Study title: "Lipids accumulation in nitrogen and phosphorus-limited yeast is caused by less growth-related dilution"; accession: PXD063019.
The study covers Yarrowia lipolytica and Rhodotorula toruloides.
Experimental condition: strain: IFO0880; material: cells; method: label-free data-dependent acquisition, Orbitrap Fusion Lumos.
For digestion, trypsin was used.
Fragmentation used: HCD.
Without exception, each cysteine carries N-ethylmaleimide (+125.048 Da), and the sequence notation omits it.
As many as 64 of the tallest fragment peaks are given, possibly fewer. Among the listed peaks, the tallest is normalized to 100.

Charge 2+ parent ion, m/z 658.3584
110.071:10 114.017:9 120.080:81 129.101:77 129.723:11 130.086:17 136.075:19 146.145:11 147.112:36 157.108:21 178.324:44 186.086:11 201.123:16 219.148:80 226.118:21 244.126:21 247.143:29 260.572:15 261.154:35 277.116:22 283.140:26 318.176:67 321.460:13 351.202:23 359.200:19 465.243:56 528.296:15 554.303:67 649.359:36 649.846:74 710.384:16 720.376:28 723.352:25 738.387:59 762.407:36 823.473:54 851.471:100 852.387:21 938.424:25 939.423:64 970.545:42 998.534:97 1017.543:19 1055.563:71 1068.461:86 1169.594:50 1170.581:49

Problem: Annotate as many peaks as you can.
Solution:
imm F	120.080
y(1)-H2O	129.101
y(1)-NH3	130.086
y(1)	147.112
internal SL	201.123
y(2)-NH3	244.126
y(2)	261.154
y(3)	318.176
y(4)	465.243
b(6)	554.303
precursor-H2O++	649.359
precursor-NH3++	649.846
b(8)-H2O	720.376
b(8)	738.387
y(7)	762.407
a(9)	823.473
b(9)	851.471
a(10)	970.545
b(10)	998.534
y(10)	1017.543
b(11)	1055.563
b(12)	1169.594

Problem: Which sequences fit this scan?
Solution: RAAPSAPSLFGNK (prob. 99%)

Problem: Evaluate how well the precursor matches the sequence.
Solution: Using the theoretical m/z of 658.3595, one obtains an error of -1.7 ppm.

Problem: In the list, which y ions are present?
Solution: y1, y2, y3, y4, y7 and y10.